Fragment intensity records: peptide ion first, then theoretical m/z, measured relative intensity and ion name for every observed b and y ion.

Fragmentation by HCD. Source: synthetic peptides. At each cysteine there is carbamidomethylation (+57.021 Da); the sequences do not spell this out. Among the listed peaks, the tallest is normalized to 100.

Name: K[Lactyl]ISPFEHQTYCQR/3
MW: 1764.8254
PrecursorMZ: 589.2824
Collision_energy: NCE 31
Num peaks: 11
175.119 38 y1
201.123 100 b3(2+)
303.178 15 y2
314.207 100 b2
401.239 57 b3
456.235 13 b7(2+)
463.208 1 y3
498.292 1 b4
634.777 5 y9(2+)
645.361 2 b5
774.403 3 b6

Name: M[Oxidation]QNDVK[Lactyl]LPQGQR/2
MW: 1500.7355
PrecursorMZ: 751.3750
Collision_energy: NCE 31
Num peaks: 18
175.119 15 y1
276.101 12 b2
303.178 2 y2
360.199 11 y3
390.144 9 b3
488.258 4 y4
499.293 2 y8(2+)
505.171 16 b4
585.310 100 y5
604.240 15 b5
698.394 28 y6
804.356 3 b6
898.510 43 y7
917.440 3 b7
997.579 8 y8
1112.606 11 y9
1226.649 15 y10
1354.707 2 y11

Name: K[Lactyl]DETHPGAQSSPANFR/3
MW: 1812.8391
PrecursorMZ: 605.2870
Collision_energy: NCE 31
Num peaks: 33
175.119 26 y1
302.664 33 y5(2+)
316.150 24 b2
342.153 4 b5(2+)
346.180 8 y6(2+)
390.680 1 b6(2+)
419.190 15 b7(2+)
436.230 4 y3
445.193 7 b3
454.709 10 b8(2+)
489.244 3 y9(2+)
507.267 16 y4
518.738 14 b9(2+)
546.241 5 b4
566.281 38 y11(2+)
604.320 100 y5
634.810 2 y12(2+)
683.299 21 b5
685.334 9 y13(2+)
691.352 23 y6
749.855 7 y14(2+)
778.384 41 y7
807.369 27 y15(2+)
837.374 6 b7
906.443 6 y8
908.411 16 b8
977.480 2 y9
1034.501 7 y10
1036.469 2 b9
1123.501 1 b10
1131.554 23 y11
1210.533 1 b11
1268.613 1 y12

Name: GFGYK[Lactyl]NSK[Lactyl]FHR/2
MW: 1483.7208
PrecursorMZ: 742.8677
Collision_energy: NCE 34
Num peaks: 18
175.119 57 y1
205.097 27 b2
262.119 32 b3
312.178 31 y2
425.182 2 b4
459.246 31 y3
530.780 15 y7(2+)
612.312 11 y8(2+)
625.298 2 b5
640.823 13 y9(2+)
659.362 16 y4
714.357 3 y10(2+)
746.394 43 y5
826.373 4 b7
860.437 100 y6
1060.553 67 y7
1223.617 11 y8
1280.638 35 y9

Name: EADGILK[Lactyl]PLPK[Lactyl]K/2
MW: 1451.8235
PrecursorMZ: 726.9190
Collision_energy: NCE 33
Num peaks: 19
147.113 6 y1
201.087 2 b2
316.114 1 b3
347.229 6 y2
373.135 7 b4
427.771 2 y6(2+)
444.282 100 y3
484.313 2 y7(2+)
486.219 7 b5
557.366 6 y4
599.304 1 b6
654.419 62 y5
799.420 1 b7
854.535 26 y6
967.619 29 y7
1080.703 2 y8
1137.724 4 y9
1252.751 4 y10
1323.788 1 y11

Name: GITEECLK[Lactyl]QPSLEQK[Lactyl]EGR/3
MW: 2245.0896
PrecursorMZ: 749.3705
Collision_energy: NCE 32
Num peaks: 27
171.113 21 b2
175.119 16 y1
232.140 18 y2
272.160 17 b3
361.183 19 y3
401.203 7 b4
466.246 7 y7(2+)
530.246 9 b5
558.288 53 y9(2+)
561.299 20 y4
622.318 2 y10(2+)
689.358 37 y5
690.276 5 b6
714.856 26 b12(2+)
722.376 1 y11(2+)
803.360 1 b7
818.400 46 y6
858.933 1 y13(2+)
923.454 1 y14(2+)
931.484 28 y7
987.975 1 y15(2+)
1003.477 1 b8
1018.516 21 y8
1115.569 100 y9
1228.588 1 b10
1243.628 7 y10
1443.744 3 y11

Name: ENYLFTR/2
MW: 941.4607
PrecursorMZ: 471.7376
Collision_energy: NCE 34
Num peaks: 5
175.119 100 y1
244.093 22 b2
407.156 38 b3
520.240 5 b4
536.319 11 y4

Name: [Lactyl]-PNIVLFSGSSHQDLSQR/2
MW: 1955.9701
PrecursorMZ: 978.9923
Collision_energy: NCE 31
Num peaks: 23
170.081 17 b1
175.119 100 y1
284.124 44 b2
390.210 2 y3
397.208 72 b3
496.277 52 b4
503.294 5 y4
601.281 14 y11(2+)
609.361 11 b5
618.321 5 y5
670.336 9 b12(2+)
731.358 39 y13(2+)
746.379 15 y6
756.429 4 b6
837.434 8 y15(2+)
883.438 11 y7
970.470 14 y8
1114.524 14 y10
1201.556 34 y11
1339.664 5 b12
1348.624 6 y12
1461.708 22 y13
1560.776 12 y14